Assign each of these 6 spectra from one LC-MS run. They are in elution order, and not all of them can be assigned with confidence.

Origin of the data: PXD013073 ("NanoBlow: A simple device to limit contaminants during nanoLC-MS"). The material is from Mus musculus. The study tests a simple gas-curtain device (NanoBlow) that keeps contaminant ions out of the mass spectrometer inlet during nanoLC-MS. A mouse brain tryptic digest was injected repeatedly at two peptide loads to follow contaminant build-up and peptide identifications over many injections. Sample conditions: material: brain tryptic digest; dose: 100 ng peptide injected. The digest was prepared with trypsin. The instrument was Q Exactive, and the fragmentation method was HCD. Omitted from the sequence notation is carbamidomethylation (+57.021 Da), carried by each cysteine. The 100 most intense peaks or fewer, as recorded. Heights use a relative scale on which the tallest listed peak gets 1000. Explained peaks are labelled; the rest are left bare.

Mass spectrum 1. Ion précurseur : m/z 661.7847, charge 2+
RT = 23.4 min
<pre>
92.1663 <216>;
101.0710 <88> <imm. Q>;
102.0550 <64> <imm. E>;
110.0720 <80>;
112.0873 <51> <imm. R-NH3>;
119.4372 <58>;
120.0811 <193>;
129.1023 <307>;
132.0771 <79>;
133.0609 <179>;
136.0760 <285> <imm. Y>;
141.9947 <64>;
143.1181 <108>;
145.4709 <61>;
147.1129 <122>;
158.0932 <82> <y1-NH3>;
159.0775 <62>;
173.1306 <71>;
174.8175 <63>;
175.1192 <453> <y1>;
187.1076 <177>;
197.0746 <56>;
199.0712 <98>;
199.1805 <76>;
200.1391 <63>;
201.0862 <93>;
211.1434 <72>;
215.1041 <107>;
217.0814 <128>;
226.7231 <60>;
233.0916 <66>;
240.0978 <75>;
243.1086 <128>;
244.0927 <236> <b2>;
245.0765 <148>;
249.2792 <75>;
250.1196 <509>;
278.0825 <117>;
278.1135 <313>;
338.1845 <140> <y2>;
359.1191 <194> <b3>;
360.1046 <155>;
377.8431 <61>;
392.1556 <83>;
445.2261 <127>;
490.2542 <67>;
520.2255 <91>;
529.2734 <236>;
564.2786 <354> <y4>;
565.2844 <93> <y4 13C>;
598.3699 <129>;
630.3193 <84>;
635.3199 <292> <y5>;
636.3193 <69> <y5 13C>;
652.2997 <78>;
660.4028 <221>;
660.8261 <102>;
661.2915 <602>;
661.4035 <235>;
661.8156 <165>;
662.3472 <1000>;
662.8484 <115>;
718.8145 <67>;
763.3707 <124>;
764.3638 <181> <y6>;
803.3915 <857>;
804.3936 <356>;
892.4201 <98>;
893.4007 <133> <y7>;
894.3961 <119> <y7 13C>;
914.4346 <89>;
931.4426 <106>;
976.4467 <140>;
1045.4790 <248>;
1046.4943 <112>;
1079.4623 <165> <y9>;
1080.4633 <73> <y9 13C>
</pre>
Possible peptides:
1) DQDAEQ[+0.9840]APEYR: 90%
2) DQ[+0.9840]DAEQAPEYR: 5%
Too few site-determining ions to place the modification firmly.
Calculated mass: 1321.5422 Da; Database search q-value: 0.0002; Precursor neutral mass: 1321.555 Da

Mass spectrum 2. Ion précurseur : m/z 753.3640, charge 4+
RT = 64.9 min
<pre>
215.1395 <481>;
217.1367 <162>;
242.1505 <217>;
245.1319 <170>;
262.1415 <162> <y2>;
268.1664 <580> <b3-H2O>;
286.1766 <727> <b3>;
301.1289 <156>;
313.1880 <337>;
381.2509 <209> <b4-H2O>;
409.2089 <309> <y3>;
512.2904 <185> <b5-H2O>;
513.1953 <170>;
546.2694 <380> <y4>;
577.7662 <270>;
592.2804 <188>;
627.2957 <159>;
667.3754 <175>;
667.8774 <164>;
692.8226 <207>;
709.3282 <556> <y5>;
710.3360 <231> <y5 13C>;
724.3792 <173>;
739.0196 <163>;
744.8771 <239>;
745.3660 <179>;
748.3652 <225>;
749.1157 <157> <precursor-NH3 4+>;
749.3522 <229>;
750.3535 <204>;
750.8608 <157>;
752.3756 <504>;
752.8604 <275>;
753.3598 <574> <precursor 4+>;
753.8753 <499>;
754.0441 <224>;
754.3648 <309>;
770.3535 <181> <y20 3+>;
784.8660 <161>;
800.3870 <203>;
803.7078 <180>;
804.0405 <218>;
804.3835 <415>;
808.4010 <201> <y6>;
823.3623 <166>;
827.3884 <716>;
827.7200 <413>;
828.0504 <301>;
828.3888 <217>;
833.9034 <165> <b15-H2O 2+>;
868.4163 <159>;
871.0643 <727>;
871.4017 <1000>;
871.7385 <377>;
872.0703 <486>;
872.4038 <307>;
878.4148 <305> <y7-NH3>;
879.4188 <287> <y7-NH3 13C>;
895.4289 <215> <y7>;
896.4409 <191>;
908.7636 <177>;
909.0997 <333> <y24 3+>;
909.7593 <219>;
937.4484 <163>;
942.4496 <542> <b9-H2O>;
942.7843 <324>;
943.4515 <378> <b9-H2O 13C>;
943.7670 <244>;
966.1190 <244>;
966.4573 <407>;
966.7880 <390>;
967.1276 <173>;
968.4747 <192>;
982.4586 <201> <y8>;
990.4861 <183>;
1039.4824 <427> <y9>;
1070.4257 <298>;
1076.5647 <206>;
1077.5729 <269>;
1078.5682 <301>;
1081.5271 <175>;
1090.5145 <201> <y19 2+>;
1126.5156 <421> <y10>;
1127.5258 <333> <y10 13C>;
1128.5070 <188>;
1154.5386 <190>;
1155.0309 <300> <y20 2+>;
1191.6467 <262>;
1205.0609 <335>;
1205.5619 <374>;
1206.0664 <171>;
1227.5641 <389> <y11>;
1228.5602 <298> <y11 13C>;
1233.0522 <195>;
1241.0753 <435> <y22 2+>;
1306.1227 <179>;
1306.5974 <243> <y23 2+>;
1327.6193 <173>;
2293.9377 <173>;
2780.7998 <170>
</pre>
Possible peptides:
1) LATLMATEEGR[+0.9840]PHFEVTSGSSVYHFDK: 65%
2) LATLMATEEGRPHFEVTSGSSVYHFDK as its M+1 isotope: 5%
Deamidation and a 13C precursor both add about 1 Da.
Precursor neutral mass: 3009.427 Da

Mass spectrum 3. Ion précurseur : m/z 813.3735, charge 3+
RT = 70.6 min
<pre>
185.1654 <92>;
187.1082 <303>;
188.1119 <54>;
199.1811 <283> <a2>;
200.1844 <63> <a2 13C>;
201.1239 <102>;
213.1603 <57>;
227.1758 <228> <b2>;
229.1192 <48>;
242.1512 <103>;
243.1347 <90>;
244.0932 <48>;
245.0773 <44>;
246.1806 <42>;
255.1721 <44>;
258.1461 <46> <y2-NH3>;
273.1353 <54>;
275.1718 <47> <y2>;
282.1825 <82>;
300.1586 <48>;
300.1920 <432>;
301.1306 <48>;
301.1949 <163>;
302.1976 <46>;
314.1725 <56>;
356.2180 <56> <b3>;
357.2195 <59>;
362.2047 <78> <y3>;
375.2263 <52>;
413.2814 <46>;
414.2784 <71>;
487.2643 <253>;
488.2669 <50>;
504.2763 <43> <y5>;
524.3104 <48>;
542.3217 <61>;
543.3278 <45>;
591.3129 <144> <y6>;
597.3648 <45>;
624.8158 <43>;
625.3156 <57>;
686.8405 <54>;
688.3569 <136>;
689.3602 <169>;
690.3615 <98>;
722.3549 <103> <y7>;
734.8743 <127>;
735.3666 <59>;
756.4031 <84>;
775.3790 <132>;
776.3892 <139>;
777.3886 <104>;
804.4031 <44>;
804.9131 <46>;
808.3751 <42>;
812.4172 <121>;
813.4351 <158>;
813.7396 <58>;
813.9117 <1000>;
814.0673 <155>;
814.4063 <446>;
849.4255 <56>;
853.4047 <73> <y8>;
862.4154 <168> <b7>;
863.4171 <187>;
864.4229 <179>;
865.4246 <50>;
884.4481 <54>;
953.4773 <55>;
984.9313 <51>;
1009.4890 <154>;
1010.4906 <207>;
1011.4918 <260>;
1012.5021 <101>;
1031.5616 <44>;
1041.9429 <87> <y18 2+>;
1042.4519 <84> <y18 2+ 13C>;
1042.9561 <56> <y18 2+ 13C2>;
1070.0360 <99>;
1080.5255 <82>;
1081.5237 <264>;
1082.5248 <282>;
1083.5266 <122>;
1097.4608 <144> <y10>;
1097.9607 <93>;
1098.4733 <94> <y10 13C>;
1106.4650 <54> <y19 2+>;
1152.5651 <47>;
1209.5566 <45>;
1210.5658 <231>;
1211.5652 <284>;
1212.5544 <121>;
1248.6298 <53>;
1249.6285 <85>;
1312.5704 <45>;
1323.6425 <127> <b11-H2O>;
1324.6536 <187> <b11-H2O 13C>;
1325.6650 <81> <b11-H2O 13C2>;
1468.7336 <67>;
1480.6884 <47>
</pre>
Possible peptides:
1) ILQ[+0.9840]DYVEHQVDDEMMSAASQK: 90%
2) ILQDYVEHQVDDEMMSAASQK as its M+1 isotope: 5%
Deamidation and a 13C precursor both add about 1 Da.
Calculated mass: 2437.0777 Da; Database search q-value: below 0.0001; Precursor neutral mass: 2437.099 Da

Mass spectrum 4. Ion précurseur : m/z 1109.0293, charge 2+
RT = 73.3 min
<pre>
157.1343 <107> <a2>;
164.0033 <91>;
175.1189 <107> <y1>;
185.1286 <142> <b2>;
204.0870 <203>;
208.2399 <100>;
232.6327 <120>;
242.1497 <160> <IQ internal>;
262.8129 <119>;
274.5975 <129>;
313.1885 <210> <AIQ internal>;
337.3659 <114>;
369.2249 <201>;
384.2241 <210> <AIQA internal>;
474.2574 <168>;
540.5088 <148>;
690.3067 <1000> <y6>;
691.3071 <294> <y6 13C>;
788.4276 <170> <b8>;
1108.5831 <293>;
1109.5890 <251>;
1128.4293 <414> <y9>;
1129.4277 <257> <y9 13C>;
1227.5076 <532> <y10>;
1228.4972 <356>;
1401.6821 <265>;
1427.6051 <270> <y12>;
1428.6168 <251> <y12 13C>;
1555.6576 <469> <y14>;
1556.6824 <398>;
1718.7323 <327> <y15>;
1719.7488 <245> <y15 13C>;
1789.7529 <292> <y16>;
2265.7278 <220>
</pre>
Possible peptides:
1) LAIQAYGASIVYCDPSDESR as its M+2 isotope: 90%
Calculated mass: 2214.0263 Da; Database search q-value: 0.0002; Precursor neutral mass: 2216.044 Da (M+2 peak)

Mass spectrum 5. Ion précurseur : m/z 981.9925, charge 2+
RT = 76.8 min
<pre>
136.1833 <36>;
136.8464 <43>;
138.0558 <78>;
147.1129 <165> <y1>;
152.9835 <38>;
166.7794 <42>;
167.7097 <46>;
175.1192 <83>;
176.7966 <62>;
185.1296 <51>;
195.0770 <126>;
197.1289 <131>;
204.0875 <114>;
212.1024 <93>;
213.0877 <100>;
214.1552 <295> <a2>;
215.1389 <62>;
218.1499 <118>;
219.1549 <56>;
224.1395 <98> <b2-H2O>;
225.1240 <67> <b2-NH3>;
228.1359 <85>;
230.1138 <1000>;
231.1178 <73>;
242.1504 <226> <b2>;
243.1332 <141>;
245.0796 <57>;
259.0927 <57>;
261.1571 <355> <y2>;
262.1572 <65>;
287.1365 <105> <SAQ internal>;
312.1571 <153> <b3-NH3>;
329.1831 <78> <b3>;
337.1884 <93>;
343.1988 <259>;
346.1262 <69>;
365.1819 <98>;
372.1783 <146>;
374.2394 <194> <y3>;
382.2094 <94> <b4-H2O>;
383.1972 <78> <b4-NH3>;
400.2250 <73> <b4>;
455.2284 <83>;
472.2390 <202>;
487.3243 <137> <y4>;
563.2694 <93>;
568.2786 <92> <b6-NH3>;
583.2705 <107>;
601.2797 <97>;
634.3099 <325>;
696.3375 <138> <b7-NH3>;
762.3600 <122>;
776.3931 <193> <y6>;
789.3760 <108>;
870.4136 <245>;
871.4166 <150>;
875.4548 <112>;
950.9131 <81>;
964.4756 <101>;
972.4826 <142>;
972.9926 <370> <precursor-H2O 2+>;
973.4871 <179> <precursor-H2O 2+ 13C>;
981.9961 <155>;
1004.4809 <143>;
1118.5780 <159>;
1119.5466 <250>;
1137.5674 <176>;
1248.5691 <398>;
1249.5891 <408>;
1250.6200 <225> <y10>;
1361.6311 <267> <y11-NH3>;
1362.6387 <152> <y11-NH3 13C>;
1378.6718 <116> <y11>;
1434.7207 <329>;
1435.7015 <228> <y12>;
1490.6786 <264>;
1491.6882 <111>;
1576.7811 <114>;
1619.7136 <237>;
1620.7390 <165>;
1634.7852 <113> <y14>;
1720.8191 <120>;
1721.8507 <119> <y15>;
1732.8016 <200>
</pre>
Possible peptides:
1) QLSAQGQMTQ[+0.9840]LCELINK: 55%
2) QLSAQGQ[+0.9840]MTQLCELINK: 25%
Too few site-determining ions to place the modification firmly.
Precursor neutral mass: 1961.970 Da

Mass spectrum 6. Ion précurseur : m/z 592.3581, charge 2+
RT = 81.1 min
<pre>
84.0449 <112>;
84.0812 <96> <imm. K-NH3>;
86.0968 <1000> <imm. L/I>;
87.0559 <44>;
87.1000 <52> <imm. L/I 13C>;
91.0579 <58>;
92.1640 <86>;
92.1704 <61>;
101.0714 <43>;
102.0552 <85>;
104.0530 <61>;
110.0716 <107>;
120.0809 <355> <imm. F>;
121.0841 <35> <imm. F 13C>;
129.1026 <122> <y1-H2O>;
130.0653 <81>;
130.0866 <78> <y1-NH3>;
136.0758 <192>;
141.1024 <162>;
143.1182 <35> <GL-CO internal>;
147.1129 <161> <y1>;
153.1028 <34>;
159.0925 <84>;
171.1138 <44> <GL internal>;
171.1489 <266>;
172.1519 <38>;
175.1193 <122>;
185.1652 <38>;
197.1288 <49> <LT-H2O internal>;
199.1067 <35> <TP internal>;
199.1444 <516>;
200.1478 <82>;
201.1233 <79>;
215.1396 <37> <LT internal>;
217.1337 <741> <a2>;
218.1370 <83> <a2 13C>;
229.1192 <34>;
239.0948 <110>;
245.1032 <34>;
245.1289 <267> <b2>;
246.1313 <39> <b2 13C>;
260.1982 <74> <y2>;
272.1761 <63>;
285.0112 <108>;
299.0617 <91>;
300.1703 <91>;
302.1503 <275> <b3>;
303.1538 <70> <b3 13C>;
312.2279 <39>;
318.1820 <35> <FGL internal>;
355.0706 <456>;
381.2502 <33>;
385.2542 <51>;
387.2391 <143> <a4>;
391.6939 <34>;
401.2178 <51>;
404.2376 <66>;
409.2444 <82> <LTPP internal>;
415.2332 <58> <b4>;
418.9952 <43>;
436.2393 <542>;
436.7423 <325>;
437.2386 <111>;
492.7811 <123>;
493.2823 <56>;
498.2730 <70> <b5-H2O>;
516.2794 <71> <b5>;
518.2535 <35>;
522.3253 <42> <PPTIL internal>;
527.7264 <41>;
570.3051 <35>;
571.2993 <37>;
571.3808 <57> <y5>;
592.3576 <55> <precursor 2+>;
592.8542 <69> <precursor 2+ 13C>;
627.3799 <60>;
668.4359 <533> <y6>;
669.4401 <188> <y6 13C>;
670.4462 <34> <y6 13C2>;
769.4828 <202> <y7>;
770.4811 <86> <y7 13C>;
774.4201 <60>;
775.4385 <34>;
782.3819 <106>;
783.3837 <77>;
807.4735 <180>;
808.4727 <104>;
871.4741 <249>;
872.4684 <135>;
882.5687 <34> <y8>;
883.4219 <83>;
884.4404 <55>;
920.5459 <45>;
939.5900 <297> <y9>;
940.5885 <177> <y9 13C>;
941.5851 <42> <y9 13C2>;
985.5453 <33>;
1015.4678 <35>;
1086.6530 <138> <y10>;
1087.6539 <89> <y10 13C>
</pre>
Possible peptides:
1) PFGLTPPTILK: 99%
Calculated mass: 1182.7012 Da; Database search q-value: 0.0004; Precursor neutral mass: 1182.702 Da